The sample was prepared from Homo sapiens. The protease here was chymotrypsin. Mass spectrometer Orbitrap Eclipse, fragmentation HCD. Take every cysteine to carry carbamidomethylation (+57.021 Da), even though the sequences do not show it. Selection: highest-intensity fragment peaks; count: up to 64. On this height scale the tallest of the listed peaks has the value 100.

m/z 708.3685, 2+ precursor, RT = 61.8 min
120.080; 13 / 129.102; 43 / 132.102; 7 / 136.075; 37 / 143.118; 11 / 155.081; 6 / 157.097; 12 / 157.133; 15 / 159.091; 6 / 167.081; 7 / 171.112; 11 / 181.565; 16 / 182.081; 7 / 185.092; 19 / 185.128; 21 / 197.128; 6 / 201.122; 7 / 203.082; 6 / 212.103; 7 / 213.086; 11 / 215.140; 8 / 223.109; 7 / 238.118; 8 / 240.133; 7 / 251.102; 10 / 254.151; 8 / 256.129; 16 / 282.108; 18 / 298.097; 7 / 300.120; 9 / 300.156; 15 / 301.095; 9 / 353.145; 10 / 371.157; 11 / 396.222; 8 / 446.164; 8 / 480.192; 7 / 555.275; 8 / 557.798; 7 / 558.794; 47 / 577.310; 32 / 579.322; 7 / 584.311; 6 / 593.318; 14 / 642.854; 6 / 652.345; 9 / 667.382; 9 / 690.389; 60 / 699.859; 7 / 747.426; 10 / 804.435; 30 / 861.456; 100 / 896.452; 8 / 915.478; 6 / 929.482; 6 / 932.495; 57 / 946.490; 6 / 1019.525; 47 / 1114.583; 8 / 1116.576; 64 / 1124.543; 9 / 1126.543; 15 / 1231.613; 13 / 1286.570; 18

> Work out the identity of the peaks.
y9 at 861.456, y12 at 1116.576, y6 at 690.389, y10 at 932.495, y12^2 at 558.794, y11 at 1019.525, y5 at 577.310, y8 at 804.435, b2 at 185.128, internal-PS at 185.092, internal-DPS-H2O at 282.108, internal-PSA at 256.129, b3 at 300.156, a2 at 157.133, F immonium at 120.080, y13 at 1231.613, internal-PS-CO at 157.097, internal-GL-CO at 143.118, internal-DP at 213.086, internal-GL at 171.112, internal-ADPS at 371.157, internal-DPS at 300.120, b6 at 555.275, internal-PSA-H2O at 238.118, parent-NH3^2 at 699.859, internal-PS-H2O at 167.081, y10-NH3 at 915.478

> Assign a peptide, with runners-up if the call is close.
LADPSAGGGLPRGTF
Est. probability: 99%
Close rivals: n/a